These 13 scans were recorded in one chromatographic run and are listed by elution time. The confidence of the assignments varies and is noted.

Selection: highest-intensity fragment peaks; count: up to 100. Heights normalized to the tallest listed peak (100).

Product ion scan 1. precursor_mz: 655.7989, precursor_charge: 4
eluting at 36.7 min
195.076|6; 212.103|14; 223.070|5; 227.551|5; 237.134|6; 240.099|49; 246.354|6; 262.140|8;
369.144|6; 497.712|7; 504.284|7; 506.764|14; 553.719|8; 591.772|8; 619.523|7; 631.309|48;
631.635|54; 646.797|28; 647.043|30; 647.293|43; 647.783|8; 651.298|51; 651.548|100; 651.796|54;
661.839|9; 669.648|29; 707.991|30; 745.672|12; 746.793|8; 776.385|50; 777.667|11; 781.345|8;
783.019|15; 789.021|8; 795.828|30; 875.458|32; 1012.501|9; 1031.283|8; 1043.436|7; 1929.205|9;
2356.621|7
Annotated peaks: 262.14 is y2 +DK, 504.28 is y5 +GGK, 776.39 is y8 +GSQ, 875.46 is y9 +V, 1012.50 is y10 +H, 506.76 is y10++, 661.84 is y13++ +PNV, 631.31 is y20+++, 669.65 is y21+++ +N(deam), 745.67 is y23+++ +NN, 591.77 is y24++++ +E, 240.10 is b2-NH3, 369.14 is b3-NH3, 553.72 is b11-H2O++, 746.79 is b15-NH3++, 795.83 is b16-H2O++, 651.30 is precursor-H2O++++, 651.55 is precursor-NH3++++, 212.10 is int PN, 237.13 is int VH, 651.80 is precursor-NH3++++ M+1
Best match: QQENNN(deam)GGGSHSSPNVHVGSQGGKDK
Confidence in the match: 55%
Alternative assignments: QQENN(deam)NGGGSHSSPNVHVGSQGGKDK (10%); QQEN(deam)NNGGGSHSSPNVHVGSQGGKDK (10%); Q(deam)QENNNGGGSHSSPNVHVGSQGGKDK (5%)

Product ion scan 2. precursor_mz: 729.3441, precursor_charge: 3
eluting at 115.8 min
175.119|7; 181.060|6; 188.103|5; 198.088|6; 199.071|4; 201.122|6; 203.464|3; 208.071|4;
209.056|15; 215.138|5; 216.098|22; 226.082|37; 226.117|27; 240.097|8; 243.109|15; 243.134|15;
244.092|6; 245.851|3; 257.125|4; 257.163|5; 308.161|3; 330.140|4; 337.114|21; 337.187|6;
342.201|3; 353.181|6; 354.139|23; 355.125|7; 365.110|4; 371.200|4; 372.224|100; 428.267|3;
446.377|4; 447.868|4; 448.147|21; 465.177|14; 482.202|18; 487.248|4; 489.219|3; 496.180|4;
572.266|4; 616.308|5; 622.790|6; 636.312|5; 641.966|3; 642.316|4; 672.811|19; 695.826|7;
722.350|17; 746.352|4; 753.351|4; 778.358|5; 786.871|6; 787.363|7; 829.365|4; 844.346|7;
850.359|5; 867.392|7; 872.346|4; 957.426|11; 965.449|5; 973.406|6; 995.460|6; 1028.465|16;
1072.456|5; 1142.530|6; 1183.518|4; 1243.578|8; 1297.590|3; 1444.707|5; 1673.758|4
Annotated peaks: 372.22 is y3 +PQK, 487.25 is y4 +D, 753.35 is y6 +HE, 867.39 is y7 +N, 995.46 is y8 +Q, 1142.53 is y9 +F, 1243.58 is y10 +T, 672.81 is y11++ +T, 722.35 is y12++ +V, 786.87 is y13++ +E, 244.09 is b2 +EN, 257.16 is y2-H2O, 850.36 is y7-NH3, 489.22 is y8-H2O++, 778.36 is y13-NH3++, 226.08 is b2-H2O, 354.14 is b3-H2O, 355.13 is b3-NH3, 482.20 is b4-H2O, 216.10 is a2, 201.12 is int VT, 215.14 is int LE-CO, 226.12 is int PQ, 243.11 is int NQ, 243.13 is int LE, 257.13 is int QQ, 342.20 is int LEV, 496.18 is int NHED
Best match: ENQQLEVTTFQNHEDPQK at M+1
Confidence in the match: 99%
Alternative assignments: none

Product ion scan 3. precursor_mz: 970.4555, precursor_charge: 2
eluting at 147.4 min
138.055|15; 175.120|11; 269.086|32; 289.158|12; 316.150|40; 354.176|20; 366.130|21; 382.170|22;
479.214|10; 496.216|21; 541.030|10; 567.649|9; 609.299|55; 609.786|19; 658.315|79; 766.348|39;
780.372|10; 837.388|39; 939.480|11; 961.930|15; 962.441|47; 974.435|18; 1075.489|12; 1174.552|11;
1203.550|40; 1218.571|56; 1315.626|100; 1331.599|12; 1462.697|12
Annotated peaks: 175.12 is y1 +R, 289.16 is y2 +N, 766.35 is y6, 837.39 is y7 +A, 974.44 is y8 +H, 1075.49 is y9 +T, 1203.55 is y10 +Q, 1331.60 is y11 +Q, 269.09 is b3 +N(-nh3)NG, 382.17 is b4 +I, 496.22 is b5 +N, 609.30 is b6 +L, 1174.55 is b11, 479.21 is y8-NH3++, 354.18 is a4, 961.93 is precursor-NH3++
Best match: N(-nh3)NGINLQQTHASFENNR
Confidence in the match: 35%
Alternative assignments: NN(-nh3)GINLQQTHASFENNR (35%)
Too few site-determining ions to place the modification firmly.

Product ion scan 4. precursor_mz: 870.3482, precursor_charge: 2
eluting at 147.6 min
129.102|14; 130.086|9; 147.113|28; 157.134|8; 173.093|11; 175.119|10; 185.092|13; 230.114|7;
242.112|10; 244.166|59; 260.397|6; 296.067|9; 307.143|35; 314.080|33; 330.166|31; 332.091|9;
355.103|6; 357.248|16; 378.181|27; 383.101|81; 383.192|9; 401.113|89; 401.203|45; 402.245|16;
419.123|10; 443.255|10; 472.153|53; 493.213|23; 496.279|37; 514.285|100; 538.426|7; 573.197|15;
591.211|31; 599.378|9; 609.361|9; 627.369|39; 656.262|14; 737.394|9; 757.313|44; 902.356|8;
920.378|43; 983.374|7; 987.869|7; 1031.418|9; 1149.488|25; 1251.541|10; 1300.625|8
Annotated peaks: 147.11 is y1 +K, 307.14 is y2 +C(cam), 378.18 is y3 +A, 493.21 is y4 +D, 656.26 is y5 +Y, 757.31 is y6 +T, 920.38 is y7 +Y, 1149.49 is y9 +TQ, 332.09 is b3 +C(pyrocam)ST, 419.12 is b4 +S, 591.21 is b6 +AT, 983.37 is b9 +TQY, 129.10 is y1-H2O, 130.09 is y1-NH3, 902.36 is y7-H2O, 1031.42 is y8-NH3, 314.08 is b3-H2O, 401.11 is b4-H2O, 472.15 is b5-H2O, 573.20 is b6-H2O, 173.09 is int AT, 230.11 is int TQ
Best match: C(pyrocam)STSATTQYTYDAC(cam)K
Confidence in the match: 70%
Alternative assignments: none

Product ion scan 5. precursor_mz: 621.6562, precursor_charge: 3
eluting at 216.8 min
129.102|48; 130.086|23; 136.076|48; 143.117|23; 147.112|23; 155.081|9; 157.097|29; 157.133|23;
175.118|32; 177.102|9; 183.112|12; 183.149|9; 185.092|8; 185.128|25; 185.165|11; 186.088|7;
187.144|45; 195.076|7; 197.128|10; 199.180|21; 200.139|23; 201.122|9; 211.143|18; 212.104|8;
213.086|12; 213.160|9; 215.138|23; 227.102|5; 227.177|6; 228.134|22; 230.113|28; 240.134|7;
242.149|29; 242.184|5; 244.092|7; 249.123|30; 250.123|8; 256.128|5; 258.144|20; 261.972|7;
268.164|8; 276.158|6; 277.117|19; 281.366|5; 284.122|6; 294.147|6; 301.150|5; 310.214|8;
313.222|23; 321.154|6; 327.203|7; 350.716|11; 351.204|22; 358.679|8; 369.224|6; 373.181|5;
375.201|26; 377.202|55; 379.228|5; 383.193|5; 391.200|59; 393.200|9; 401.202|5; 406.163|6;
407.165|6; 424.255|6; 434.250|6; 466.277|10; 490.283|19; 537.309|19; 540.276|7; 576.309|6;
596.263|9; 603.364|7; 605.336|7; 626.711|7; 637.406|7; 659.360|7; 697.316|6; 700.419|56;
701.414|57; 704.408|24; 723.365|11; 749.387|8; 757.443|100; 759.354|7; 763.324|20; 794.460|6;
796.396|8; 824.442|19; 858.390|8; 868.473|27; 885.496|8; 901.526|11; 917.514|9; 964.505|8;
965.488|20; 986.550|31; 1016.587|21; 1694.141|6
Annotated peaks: 147.11 is y1 +K, 276.16 is y2 +E, 377.20 is y3 +T, 490.28 is y4 +I, 603.36 is y5 +L, 700.42 is y6 +P, 350.72 is y6++, 757.44 is y7 +G, 379.23 is y7++, 885.50 is y8 +Q, 986.55 is y9 +T, 157.10 is b2 +VG, 301.15 is b4 +SG, 763.32 is b8, 130.09 is y1-NH3, 258.14 is y2-H2O, 868.47 is y8-NH3, 434.25 is y8-H2O++, 858.39 is b9-H2O, 129.10 is a2, 268.16 is int GPL, 401.20 is int EGIT, 406.16 is int FEE
Best match: VGSGFEEGITQGPLITEK at M+1
Confidence in the match: 99%
Alternative assignments: none

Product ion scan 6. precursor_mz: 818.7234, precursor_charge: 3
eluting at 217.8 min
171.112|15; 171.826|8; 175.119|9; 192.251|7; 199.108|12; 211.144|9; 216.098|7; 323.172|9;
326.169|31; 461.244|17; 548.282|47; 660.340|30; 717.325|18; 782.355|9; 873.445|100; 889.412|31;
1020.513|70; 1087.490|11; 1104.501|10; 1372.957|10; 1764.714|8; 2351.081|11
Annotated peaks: 175.12 is y1 +R, 461.24 is y4 +ATN, 660.34 is y6 +QA, 889.41 is y8 +ND, 1104.50 is y10 +NT, 717.33 is y13++ +PTM, 548.28 is b4, 323.17 is b5++ +P, 873.45 is b7 +ID, 1020.51 is b8 +F, 171.11 is int PT-CO, 199.11 is int PT, 211.14 is int PI, 216.10 is int NT, 326.17 is int EVP
Best match: RYEVPIDFPTMNTNDQAATNR at M+1
Confidence in the match: 90%
Alternative assignments: none

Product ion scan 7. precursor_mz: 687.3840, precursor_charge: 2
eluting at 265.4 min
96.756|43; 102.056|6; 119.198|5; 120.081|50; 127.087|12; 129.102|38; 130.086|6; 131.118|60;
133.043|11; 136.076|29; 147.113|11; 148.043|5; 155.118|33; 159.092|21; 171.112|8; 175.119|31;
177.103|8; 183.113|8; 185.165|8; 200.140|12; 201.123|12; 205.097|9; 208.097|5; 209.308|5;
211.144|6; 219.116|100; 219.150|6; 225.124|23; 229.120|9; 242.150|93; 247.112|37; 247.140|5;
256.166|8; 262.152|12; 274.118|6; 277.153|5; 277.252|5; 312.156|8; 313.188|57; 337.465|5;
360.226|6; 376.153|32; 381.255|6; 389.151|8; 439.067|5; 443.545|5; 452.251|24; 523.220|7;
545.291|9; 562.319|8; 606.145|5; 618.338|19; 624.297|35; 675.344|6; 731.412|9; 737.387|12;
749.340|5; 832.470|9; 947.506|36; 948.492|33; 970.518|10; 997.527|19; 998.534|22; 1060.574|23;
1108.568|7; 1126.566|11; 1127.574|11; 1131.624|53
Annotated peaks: 175.12 is y1 +R, 618.34 is y5, 731.41 is y6 +L, 832.47 is y7 +T, 947.51 is y8 +D, 1060.57 is y9 +I, 1131.62 is y10 +A, 242.15 is b2 +LQ, 313.19 is b3 +A, 225.12 is b2-NH3, 133.04 is immonium C(cam)
Best match: LQAIDTLGC(cam)LIR at M+1
Confidence in the match: 99%
Alternative assignments: none

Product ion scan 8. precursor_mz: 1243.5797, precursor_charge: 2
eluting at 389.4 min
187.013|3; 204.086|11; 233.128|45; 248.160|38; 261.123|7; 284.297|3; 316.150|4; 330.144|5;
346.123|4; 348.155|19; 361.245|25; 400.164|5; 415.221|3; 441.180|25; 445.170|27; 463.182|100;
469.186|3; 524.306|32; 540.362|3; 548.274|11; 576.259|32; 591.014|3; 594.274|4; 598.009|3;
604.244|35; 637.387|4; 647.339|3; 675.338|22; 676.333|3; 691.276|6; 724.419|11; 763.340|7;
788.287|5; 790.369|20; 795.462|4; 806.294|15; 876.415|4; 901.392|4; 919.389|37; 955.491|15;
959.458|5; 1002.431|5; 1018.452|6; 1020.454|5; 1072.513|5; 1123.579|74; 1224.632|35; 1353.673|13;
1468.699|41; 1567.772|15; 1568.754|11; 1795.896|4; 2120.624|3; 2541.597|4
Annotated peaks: 248.16 is y2 +TK, 361.25 is y3 +I, 524.31 is y4 +Y, 637.39 is y5 +L, 724.42 is y6 +S, 795.46 is y7 +A, 955.49 is y8 +C(cam), 1123.58 is y10 +PA, 1224.63 is y11 +T, 1353.67 is y12 +E, 1468.70 is y13 +D, 1567.77 is y14 +V, 1795.90 is y16 +DL, 441.18 is b4, 604.24 is b5 +Y, 691.28 is b6 +S, 806.29 is b7 +D, 919.39 is b8 +L, 1018.45 is b9 +V, 788.29 is b7-H2O, 233.13 is int PY-CO, 261.12 is int PY, 316.15 is int SDL, 330.14 is int PYS-H2O, 346.12 is int DET, 348.16 is int PYS, 400.16 is int PAC(cam)A, 415.22 is int SDLV, 463.18 is int PYSD, 675.34 is int PYSDLV
Best match: C(pyrocam)SLPYSDLVDETPAC(cam)ASLYITK
Confidence in the match: 70%
Alternative assignments: none

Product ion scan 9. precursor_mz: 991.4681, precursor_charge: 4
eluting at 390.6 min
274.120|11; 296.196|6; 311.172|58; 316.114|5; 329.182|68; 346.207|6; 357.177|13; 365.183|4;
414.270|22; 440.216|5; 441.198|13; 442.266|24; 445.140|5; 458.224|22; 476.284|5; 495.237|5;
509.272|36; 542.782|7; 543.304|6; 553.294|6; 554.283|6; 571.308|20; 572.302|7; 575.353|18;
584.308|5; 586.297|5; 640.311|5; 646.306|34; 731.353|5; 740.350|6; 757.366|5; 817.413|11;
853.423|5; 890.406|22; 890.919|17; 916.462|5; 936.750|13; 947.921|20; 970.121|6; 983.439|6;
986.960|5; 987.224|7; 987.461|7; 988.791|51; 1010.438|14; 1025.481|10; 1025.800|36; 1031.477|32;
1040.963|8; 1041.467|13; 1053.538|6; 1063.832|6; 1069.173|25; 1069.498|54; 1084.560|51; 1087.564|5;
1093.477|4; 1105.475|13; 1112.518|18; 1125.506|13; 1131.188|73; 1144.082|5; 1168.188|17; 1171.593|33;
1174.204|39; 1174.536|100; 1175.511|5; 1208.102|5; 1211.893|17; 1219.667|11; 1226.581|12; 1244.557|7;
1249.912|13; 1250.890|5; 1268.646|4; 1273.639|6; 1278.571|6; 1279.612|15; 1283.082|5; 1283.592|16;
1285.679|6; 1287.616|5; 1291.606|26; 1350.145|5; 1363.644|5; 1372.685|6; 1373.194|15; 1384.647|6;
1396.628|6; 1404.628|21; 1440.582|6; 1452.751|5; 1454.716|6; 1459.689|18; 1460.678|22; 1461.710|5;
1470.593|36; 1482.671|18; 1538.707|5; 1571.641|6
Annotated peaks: 346.21 is y3 +QAK, 509.27 is y4 +Y, 1010.44 is y8, 890.41 is y15++, 947.92 is y16++ +D, 1040.96 is y18++ +AD, 1105.48 is y19++ +E, 1283.08 is y22++ +NLK, 1404.63 is y24++ +NE, 936.75 is y24+++, 1482.67 is y26++ +GV, 988.79 is y26+++, 1031.48 is y27+++ +Q, 1069.17 is y28+++ +L, 1131.19 is y30+++ +GE, 1174.20 is y31+++ +E, 1211.89 is y32+++ +L, 1249.91 is y33+++ +N, 1283.59 is y34+++ +T, 329.18 is b3 +ITN, 442.27 is b4 +L, 571.31 is b5 +E, 757.37 is b7 +GE, 1268.65 is b12, 311.17 is b3-H2O, 553.29 is b5-H2O, 554.28 is b5-NH3, 740.35 is b7-NH3, 853.42 is b8-NH3, 414.27 is a4, 986.96 is precursor-NH3++++, 316.11 is int EGE, 357.18 is int NLE, 458.22 is int TNLE, 1041.47 is y18++ M+1, 1174.54 is y31+++ M+1
Best match: ITNLEGELQGVNENLKEADDAERIANDQEEDYQAK at M+1
Confidence in the match: 98%
Alternative assignments: none

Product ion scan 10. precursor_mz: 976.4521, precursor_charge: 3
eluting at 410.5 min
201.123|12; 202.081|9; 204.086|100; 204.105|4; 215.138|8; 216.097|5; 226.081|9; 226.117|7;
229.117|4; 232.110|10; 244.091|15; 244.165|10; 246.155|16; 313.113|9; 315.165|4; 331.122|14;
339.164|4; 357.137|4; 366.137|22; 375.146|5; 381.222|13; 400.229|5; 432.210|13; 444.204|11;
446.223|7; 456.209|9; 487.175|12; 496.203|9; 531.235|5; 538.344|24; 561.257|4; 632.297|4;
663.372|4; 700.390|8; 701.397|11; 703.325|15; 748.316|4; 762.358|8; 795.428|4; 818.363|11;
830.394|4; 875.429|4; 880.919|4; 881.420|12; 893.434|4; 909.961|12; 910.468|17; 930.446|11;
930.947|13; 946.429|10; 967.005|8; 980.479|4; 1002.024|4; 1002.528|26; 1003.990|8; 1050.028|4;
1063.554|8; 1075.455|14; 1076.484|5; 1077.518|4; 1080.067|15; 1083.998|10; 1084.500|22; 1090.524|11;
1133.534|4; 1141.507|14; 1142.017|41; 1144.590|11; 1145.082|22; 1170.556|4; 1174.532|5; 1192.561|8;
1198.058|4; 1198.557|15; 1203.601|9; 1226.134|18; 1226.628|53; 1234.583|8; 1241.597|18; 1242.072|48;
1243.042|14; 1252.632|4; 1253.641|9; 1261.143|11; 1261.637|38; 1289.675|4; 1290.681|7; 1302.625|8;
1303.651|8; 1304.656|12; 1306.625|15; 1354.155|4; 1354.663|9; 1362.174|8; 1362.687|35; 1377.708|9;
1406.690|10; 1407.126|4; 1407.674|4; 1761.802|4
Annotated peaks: 246.16 is y2 +AR, 561.26 is y5 +EGE, 632.30 is y6 +A, 703.33 is y7 +A, 818.36 is y8 +D, 946.43 is y9 +Q, 1075.46 is y10 +E, 1174.53 is y11 +V, 1302.63 is y12 +K, 830.39 is y15++ +ELD, 880.92 is y16++ +T, 930.45 is y17++ +V, 1003.99 is y18++ +F, 1084.00 is y19++ +C(cam), 1141.51 is y20++ +D, 1198.06 is y21++ +L, 1241.60 is y22++ +S, 201.12 is b2 +LS, 315.17 is b3 +N, 444.20 is b4 +E, 531.24 is b5 +S, 881.42 is y16++ M+1, 930.95 is y17++ M+1, 1084.50 is y19++ M+1, 1142.02 is y20++ M+1, 1198.56 is y21++ M+1
Best match: LSNESLDC(cam)FVTELDKVEQDAAEGEAR at M+2
Confidence in the match: 99%
Alternative assignments: none

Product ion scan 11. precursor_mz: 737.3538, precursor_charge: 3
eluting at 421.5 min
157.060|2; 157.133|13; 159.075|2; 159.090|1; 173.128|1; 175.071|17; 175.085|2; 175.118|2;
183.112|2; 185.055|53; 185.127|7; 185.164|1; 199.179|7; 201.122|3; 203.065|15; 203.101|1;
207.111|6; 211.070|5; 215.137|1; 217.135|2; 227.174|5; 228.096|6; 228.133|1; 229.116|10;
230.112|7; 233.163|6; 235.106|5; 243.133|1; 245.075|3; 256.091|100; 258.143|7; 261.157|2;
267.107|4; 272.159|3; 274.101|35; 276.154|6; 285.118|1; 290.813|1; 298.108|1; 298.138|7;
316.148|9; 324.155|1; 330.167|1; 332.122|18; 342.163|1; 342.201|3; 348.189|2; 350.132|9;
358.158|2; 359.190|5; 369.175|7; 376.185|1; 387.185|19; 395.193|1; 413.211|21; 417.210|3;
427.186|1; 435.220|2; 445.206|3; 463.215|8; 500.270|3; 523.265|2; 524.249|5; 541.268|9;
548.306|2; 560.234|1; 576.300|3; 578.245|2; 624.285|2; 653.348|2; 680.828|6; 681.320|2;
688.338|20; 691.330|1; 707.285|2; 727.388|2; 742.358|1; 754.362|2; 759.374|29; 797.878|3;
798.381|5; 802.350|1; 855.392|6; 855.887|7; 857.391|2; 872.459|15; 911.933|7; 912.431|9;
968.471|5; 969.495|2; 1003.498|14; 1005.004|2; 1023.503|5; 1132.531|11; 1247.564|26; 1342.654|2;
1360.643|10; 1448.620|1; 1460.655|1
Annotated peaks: 276.15 is y2 +EK, 413.21 is y3 +H, 207.11 is y3++, 541.27 is y4 +Q, 688.34 is y5 +F, 759.37 is y6 +A, 872.46 is y7 +L, 1003.50 is y8 +M, 1132.53 is y9 +E, 1247.56 is y10 +D, 624.29 is y10++, 1360.64 is y11 +L, 680.83 is y11++, 754.36 is y12++ +F, 797.88 is y13++ +S, 855.39 is y14++ +D, 911.93 is y15++ +L, 968.47 is y16++ +L, 203.07 is b2 +DS, 274.10 is b3 +A, 387.19 is b4 +L, 500.27 is b5 +L, 258.14 is y2-H2O, 185.06 is b2-H2O, 256.09 is b3-H2O, 369.18 is b4-H2O, 175.07 is a2, 359.19 is a4, 157.13 is int AL-CO, 159.08 is int SA, 185.13 is int AL, 199.18 is int LL-CO, 201.12 is int LD-CO, 227.17 is int LL, 229.12 is int LD, 233.16 is int FL-CO, 235.11 is int SF, 245.08 is int DE, 261.16 is int FL, 267.11 is int HE, 272.16 is int SAL, 298.14 is int LDS-H2O, 316.15 is int LDS, 332.12 is int DSF-H2O, 342.20 is int LLD, 348.19 is int SFL, 350.13 is int DSF, 358.16 is int LDE, 376.19 is int FLD, 445.21 is int EMLA, 463.22 is int LDSF, 798.38 is y13++ M+1, 855.89 is y14++ M+1, 912.43 is y15++ M+1
Best match: DSALLDSFLDEMLAFQHEK at M+1
Confidence in the match: 99%
Alternative assignments: none

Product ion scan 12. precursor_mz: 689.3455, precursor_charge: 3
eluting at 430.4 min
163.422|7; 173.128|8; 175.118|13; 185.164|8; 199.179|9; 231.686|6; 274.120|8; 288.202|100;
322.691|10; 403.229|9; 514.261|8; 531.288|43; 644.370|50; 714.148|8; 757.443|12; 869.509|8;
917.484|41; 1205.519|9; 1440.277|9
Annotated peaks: 175.12 is y1 +R, 288.20 is y2 +L, 403.23 is y3 +D, 531.29 is y4 +Q, 644.37 is y5 +L, 322.69 is y5++, 917.48 is y7 +C(cam)L, 514.26 is y4-NH3, 274.12 is int LC(cam)
Best match: N(deam)GSTSLQAEFLC(cam)LLQDLR
Confidence in the match: 85%
Alternative assignments: none

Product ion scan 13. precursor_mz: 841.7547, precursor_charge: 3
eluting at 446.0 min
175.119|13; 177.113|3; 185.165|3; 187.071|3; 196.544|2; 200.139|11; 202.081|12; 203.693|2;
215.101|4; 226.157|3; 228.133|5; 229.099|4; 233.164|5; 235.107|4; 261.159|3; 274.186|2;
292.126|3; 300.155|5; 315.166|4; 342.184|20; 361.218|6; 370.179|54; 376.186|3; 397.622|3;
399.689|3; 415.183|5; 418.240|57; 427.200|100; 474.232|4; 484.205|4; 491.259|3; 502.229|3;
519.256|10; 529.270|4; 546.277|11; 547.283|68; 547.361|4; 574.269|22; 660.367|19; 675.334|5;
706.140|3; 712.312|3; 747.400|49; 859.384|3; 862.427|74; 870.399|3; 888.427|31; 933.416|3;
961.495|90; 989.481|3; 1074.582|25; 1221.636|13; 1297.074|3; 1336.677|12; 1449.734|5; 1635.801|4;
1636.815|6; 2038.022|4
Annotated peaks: 175.12 is y1 +R, 274.19 is y2 +V, 361.22 is y3 +S, 418.24 is y4 +G, 547.28 is y5 +E, 660.37 is y6 +I, 747.40 is y7 +S, 862.43 is y8 +D, 961.50 is y9 +V, 1074.58 is y10 +I, 1221.64 is y11 +F, 1336.68 is y12 +D, 370.18 is b3 +C(pyrocam)LI, 427.20 is b4 +G, 574.27 is b5 +F, 888.43 is b8 +SNI, 529.27 is y5-H2O, 229.10 is a2, 342.18 is a3, 546.28 is a5, 187.07 is int GE, 200.14 is int NI-CO, 202.08 is int SN, 215.10 is int VD, 228.13 is int NI, 233.16 is int FI-CO, 235.11 is int FS, 261.16 is int FI, 292.13 is int GFS, 300.16 is int IGE, 315.17 is int SNI, 376.19 is int LDF, 415.18 is int GELD
Best match: C(pyrocam)LIGFSNIGELDFIVDSIEGSVR
Confidence in the match: 70%
Alternative assignments: none

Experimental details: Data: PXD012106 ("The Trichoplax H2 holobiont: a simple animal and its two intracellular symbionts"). Sampled organism(s): Trichoplax sp. H2. Sample details: material: whole animals. Digestion of the proteins employed trypsin. Acquisition: HCD on Q Exactive.